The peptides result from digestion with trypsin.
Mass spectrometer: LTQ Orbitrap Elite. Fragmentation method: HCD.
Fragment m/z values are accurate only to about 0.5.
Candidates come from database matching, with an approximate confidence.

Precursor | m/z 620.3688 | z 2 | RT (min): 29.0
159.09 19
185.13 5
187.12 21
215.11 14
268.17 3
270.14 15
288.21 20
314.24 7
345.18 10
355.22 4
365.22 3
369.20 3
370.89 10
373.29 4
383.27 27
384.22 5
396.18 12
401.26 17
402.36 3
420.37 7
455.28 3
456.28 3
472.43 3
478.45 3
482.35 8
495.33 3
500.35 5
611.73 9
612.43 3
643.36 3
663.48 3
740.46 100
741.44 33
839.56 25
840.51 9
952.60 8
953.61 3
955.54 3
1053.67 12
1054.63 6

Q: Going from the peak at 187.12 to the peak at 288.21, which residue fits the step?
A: Here the gap is 101.09, a match for threonine (T) with its residue mass of 101.05.

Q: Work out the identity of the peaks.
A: 740.46 (y_7); 741.44 (y_7 iso1); 383.27 (b_4-H2O); 839.56 (y_8); 187.12 (b_2); 288.21 (b_3); 159.09 (a_2); 401.26 (b_4); 270.14 (b_3-H2O); 1053.67 (y_10); 370.89 (y_7(2+)); 345.18 (y_3); 611.73 (precursor-H2O(2+)); 840.51 (y_8 iso1); 482.35 (b_5-H2O); 952.60 (y_9); 420.37 (y_8(2+)); 1054.63 (y_10 iso1); 500.35 (b_5); 373.29 (a_4); 402.36 (b_4 iso1); 456.28 (y_4-NH3); 953.61 (y_9 iso1); 643.36 (y_6); 455.28 (y_4-H2O); 472.43 (a_5)

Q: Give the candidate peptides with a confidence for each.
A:
1. SVTIVPGIQPTK | 0.99

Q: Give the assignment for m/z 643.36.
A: m/z 643.36 is labelled y_6, which refers to the last 6 residues (GIQPTK), charge 1+.

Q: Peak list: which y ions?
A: y3, y6, y7, y8, y9 and y10.